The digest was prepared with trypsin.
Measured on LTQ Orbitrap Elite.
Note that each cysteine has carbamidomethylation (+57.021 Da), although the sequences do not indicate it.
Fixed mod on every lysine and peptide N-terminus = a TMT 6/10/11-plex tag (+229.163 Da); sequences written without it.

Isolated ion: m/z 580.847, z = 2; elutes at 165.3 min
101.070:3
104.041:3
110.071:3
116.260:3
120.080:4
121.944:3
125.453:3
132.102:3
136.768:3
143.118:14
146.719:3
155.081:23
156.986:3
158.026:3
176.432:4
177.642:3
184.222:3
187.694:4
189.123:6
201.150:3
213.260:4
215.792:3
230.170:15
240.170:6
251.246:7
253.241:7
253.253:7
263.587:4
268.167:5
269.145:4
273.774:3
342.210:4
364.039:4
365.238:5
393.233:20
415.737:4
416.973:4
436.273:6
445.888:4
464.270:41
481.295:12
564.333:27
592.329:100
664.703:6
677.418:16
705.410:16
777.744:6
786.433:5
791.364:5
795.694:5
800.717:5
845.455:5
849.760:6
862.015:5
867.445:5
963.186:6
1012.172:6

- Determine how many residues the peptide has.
  Residue count: 9.

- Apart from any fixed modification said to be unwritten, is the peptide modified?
  No modification to report.

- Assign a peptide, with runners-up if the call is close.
  YAQIPGLGI, firm

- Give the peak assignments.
  132.102 y1
189.123 y2
393.233 b1
464.270 b2
592.329 b3
705.410 b4
365.238 a1
436.273 a2
564.333 a3
677.418 a4
155.081 int. PG
268.167 int. IPG
101.070 Q immonium
230.170 tag ion

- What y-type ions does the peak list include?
  y1 and y2.

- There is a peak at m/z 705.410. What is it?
  The annotation at m/z 705.410 is b4, which stands for the first 4 residues (YAQI), charge 1+.

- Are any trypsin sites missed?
  No missed cleavages.